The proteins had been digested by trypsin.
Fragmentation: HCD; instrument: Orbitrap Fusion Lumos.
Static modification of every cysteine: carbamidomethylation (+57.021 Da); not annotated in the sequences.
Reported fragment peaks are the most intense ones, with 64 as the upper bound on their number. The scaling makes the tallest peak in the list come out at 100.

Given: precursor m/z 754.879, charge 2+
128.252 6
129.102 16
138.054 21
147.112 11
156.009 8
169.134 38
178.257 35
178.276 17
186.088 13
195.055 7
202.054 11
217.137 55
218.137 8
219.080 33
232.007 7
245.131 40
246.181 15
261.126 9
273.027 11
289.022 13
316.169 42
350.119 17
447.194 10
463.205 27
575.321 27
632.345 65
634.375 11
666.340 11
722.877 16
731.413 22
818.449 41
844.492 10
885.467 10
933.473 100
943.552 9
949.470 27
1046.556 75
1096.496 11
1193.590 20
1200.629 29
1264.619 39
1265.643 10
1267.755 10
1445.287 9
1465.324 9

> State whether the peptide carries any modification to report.
Yes, it bears oxidation on M4.

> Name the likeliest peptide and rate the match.
LMAM(ox)IDSVGPMTVK
ID confidence: almost certain
Next best: none in contention

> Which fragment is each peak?
ion	m/z
y1	147.112
y2	246.181
y5	575.321
y6	632.345
y7	731.413
y8	818.449
y9	933.473
y10	1046.556
y11	1193.590
y12	1264.619
b2	245.131
b3	316.169
b4	463.205
y1-H2O	129.102
y12-CH4SO	1200.629
a2	217.137
precursor-CH4SO^2+	722.877
int AM(ox)	219.080
int M(ox)I	261.126
int MAM(ox)	350.119

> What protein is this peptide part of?
Testis-expressed protein 101 (Tex101, Q9JMI7), residues 194 to 207.

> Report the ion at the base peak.
At m/z 933.473: y9, corresponding to the last 9 residues (DSVGPMTVK), charge 1+.

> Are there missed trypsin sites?
No.

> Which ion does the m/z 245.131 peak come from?
Ion b2 is the peak at m/z 245.131: the first 2 residues (LM), charge 1+.